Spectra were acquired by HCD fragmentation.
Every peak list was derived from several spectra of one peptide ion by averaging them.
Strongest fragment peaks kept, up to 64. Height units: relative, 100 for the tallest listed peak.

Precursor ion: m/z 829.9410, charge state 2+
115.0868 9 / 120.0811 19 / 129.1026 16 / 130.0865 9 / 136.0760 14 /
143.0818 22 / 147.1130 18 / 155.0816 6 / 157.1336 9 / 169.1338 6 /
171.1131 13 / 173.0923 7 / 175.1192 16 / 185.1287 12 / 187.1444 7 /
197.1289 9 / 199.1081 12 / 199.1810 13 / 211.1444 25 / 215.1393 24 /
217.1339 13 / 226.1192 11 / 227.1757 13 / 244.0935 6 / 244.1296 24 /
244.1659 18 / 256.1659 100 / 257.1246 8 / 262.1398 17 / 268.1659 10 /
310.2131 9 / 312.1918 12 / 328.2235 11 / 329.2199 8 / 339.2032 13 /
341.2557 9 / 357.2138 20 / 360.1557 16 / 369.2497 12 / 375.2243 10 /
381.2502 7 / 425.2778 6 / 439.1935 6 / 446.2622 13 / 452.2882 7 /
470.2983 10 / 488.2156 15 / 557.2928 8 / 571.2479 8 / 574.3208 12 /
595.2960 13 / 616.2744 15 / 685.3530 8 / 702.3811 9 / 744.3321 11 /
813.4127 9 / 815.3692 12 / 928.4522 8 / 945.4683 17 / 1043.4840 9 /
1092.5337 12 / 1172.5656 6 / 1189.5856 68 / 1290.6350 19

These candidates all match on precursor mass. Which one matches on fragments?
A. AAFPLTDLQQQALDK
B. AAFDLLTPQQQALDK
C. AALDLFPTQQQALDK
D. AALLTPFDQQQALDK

Answer: D

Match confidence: 0.99
Peaks accounted for: y1 at 147.11; y2 at 262.14; y3 at 375.22; y4 at 446.26; y5 at 574.32; y6 at 702.38; y8 at 945.47; y9 at 1092.53; y10 at 1189.59; y10 2+ at 595.30; y11 at 1290.64; b2 at 143.08; b3 at 256.17; b4 at 369.25; b5 at 470.30; y1-H2O at 129.10; y1-NH3 at 130.09; y2-H2O at 244.13; y3-H2O at 357.21; y5-NH3 at 557.29; y6-NH3 at 685.35; y7-NH3 at 813.41; y10-NH3 at 1172.57; b5-H2O at 452.29; a2 at 115.09; a4 at 341.26; int(AL-CO) at 157.13; int(TP-CO) at 171.11; int(AL) at 185.13; int(LT-CO) at 187.14; int(LT-H2O) at 197.13; int(TP) at 199.11; int(LL-CO) at 199.18; int(LT) at 215.14; int(LL) at 227.18; int(DQ) at 244.09; int(QQ) at 257.12; int(LLT-H2O) at 310.21; int(LTP) at 312.19; int(LLT) at 328.22; int(PFD) at 360.16; int(LLTP) at 425.28; int(PFDQ) at 488.22; int(PFDQQ) at 616.27; int(PFDQQQ) at 744.33; F immonium at 120.08